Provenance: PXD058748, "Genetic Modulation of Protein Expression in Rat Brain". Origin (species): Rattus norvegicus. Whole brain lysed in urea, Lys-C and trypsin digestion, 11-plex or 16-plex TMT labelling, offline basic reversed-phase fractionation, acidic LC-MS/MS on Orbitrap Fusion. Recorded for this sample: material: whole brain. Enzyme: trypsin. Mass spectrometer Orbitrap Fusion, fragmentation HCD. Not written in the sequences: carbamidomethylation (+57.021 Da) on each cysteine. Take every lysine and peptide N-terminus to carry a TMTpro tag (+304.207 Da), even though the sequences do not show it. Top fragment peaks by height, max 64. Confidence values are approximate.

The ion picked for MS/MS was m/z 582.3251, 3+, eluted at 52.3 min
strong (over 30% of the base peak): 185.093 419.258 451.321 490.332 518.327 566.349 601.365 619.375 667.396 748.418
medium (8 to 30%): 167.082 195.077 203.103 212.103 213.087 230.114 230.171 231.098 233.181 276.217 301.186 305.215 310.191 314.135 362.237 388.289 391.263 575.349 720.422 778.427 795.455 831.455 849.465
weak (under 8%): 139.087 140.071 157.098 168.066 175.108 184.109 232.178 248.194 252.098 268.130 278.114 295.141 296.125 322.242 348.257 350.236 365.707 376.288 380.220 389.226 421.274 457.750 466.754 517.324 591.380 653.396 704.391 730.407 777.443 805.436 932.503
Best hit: GGVTETTQTDK (0.99)
Molecular formula: C61[13C]14H127N15[15N]4O27
Error: +2.0 ppm
Bond coverage: 10 of 10
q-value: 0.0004
Neutral mass: 1743.953 Da
Residues the ladder does not order: none
Peak identities: 157.098 = internal GV, 175.108 = internal TT-CO, 185.093 = internal TT-H2O, 203.103 = internal TT, 212.103 = internal TQ-H2O, 213.087 = internal TE-H2O, 230.114 = internal TQ, 231.098 = internal TE, 305.215 = cleaved tag, 362.237 = b_1, 389.226 = y_4-H2O++, 391.263 = a_2, 419.258 = b_2, 451.321 = y_1, 490.332 = a_3, 518.327 = b_3, 566.349 = y_2, 591.380 = a_4, 601.365 = b_4-H2O, 619.375 = b_4, 667.396 = y_3, 720.422 = a_5, 730.407 = b_5-H2O, 748.418 = b_5, 777.443 = y_4-H2O, 778.427 = y_4-NH3, 795.455 = y_4, 831.455 = b_6-H2O, 849.465 = b_6, 932.503 = b_7-H2O